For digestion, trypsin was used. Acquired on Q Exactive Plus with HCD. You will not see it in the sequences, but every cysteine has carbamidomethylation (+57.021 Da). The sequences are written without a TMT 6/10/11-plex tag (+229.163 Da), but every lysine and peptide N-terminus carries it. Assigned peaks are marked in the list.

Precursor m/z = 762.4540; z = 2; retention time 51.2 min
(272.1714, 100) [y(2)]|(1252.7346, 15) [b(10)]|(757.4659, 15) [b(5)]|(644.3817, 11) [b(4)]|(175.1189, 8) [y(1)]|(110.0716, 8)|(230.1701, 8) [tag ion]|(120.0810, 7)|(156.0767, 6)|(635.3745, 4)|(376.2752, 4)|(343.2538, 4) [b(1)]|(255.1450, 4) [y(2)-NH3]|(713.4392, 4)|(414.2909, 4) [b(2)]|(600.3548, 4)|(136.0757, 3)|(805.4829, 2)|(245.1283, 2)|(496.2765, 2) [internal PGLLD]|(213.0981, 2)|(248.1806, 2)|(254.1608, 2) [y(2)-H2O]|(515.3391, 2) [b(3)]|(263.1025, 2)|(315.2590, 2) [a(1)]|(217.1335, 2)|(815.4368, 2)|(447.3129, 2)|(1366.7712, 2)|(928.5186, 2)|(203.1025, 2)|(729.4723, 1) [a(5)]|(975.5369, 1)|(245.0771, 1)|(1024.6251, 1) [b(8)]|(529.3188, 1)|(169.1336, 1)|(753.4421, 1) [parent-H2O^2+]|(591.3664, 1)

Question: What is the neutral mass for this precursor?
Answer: (m/z − 1.00728) × 2 = 1522.893 Da.

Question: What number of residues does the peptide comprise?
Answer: The peptide has 12 residues.

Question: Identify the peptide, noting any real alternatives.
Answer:
1) LATELPGLLDPR (0.99)

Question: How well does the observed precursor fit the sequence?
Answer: Using the theoretical m/z of 762.4534, one obtains an error of +0.8 ppm.

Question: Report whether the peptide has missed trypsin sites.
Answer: No missed cleavages.

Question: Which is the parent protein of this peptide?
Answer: (Fe-S)-binding protein (DQK91_18495, A0A6P1ZBJ0), residues 162 to 173.